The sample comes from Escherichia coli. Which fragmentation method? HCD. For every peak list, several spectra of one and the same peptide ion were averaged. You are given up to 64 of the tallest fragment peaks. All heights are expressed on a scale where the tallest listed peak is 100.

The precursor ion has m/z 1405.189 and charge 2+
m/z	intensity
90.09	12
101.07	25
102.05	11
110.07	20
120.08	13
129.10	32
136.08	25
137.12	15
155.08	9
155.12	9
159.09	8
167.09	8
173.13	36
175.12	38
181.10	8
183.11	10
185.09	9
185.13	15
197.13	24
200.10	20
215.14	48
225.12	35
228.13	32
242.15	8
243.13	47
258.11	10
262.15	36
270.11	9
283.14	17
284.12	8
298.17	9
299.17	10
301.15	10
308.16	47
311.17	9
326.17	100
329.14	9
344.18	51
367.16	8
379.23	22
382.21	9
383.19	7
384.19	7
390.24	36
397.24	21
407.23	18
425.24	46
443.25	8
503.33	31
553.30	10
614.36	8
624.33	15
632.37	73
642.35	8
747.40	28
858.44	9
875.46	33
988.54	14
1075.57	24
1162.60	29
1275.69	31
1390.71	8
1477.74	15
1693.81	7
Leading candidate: ELTVQATTGTNSESDLSSIQDEIKSR
Probability correct: 0.99
Alternatives: nothing close
PTMs: none; Chemical formula: C114H193N33O49; Share of listed intensity explained: 67%; Species: Escherichia coli; Residues the ladder does not order: E1-L2, Q5-A6, T7-N11, S12-E13
Peaks accounted for:
90.09	12	unknown
101.07	25	imm. Q
102.05	11	a1
110.07	20	unknown
120.08	13	unknown
129.10	32	unknown
136.08	25	unknown
137.12	15	unknown
155.08	9	unknown
155.12	9	unknown
159.09	8	unknown
167.09	8	unknown
173.13	36	unknown
175.12	38	y1
181.10	8	unknown
183.11	10	unknown
185.09	9	unknown
185.13	15	unknown
197.13	24	unknown
200.10	20	internal QA
215.14	48	a2
225.12	35	b2-H2O
228.13	32	internal VQ
242.15	8	internal IQ
243.13	47	b2
258.11	10	unknown
262.15	36	y2
270.11	9	unknown
283.14	17	internal QAT-H2O
284.12	8	unknown
298.17	9	unknown
299.17	10	internal VQA
301.15	10	internal QAT
308.16	47	unknown
311.17	9	unknown
326.17	100	b3-H2O
329.14	9	unknown
344.18	51	b3
367.16	8	unknown
379.23	22	unknown
382.21	9	unknown
383.19	7	unknown
384.19	7	unknown
390.24	36	y3
397.24	21	unknown
407.23	18	unknown
425.24	46	b4-H2O
443.25	8	b4
503.33	31	y4
553.30	10	b5-H2O
614.36	8	y5-H2O
624.33	15	b6-H2O
632.37	73	y5
642.35	8	b6
747.40	28	y6
858.44	9	y7-NH3
875.46	33	y7
988.54	14	y8
1075.57	24	y9
1162.60	29	y10
1275.69	31	y11
1390.71	8	y12
1477.74	15	y13
1693.81	7	y15